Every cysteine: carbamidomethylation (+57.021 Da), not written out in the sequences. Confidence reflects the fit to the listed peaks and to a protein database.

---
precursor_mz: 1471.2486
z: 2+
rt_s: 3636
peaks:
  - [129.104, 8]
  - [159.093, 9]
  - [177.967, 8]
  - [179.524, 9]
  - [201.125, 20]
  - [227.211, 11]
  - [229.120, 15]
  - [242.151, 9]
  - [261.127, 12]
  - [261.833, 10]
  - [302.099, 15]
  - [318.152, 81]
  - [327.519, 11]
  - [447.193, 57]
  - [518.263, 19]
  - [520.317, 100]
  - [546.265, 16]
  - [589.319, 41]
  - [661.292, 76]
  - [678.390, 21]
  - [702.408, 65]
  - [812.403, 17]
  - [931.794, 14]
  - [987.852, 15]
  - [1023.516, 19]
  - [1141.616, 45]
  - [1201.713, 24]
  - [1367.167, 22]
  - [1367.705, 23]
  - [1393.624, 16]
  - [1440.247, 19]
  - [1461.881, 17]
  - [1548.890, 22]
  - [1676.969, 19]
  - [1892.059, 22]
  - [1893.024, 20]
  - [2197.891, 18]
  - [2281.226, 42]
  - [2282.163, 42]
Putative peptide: M[Oxidation]GIEVDPEYGGTGASFLSTVLVIEELAK (good, 90%)
Modifications: oxidation on M1 | Formula: C131H209N29O45S | Monoisotopic mass: 2940.4678 Da | Mass error: +5.0 ppm | Backbone bonds with an ion: 11 of 27 | Protein's organism: Homo sapiens
Marked peaks: {"y1-H2O": 129.104, "y2-NH3": 201.125, "internal EV": 229.120, "b3": 318.152, "b4": 447.193, "b5": 546.265, "y5": 589.319, "b6": 661.292, "y6": 702.408, "y11": 1201.713, "b14": 1393.624, "y13": 1461.881, "y14": 1548.890, "y16": 1676.969, "y19": 1892.059, "y22": 2281.226}

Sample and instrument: Species: Homo sapiens. Which fragmentation method? HCD.